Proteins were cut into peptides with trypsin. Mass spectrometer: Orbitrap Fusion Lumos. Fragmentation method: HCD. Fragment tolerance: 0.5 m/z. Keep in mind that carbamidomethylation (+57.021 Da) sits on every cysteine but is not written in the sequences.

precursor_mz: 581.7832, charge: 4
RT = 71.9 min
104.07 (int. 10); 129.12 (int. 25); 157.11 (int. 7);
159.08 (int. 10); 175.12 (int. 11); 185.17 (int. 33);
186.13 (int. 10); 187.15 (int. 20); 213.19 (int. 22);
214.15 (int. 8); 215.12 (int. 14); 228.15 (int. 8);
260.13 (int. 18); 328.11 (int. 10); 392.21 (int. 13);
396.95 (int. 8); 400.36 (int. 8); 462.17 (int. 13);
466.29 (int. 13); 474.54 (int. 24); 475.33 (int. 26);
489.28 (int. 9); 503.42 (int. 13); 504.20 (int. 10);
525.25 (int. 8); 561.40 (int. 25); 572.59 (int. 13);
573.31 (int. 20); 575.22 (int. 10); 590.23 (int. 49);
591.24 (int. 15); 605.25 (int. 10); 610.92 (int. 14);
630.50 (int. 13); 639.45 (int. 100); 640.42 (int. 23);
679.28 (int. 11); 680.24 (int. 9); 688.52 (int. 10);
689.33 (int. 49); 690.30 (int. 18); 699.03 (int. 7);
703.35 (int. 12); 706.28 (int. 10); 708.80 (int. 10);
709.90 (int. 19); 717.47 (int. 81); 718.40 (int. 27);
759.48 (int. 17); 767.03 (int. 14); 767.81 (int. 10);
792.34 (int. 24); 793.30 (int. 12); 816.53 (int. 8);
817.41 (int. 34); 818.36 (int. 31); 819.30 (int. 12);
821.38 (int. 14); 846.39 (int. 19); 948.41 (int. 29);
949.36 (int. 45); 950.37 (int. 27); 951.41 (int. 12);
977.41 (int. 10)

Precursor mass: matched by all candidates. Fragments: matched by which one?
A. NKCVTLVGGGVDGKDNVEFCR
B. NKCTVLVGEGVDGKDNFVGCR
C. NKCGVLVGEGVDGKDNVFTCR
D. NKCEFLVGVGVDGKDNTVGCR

It is D, NKCEFLVGVGVDGKDNTVGCR. Count of matched b and y ions: 7 for A, 5 for B, 3 for C and 18 for D.

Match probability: 99%
Ions assigned: 157.11 is y1-H2O | 175.12 is y1 | 215.12 is a2 | 392.21 is y3 | 396.95 is b6^2+ | 561.40 is y10^2+ | 575.22 is y5-NH3 | 610.92 is y11^2+ | 639.45 is y12^2+ | 679.28 is b5 | 688.52 is b13^2+ | 706.28 is y6 | 717.47 is y14^2+ | 767.03 is y15^2+ | 792.34 is b6 | 793.30 is b6 isotope | 821.38 is y7 | 948.41 is b8 | 949.36 is y8 | 950.37 is y8 isotope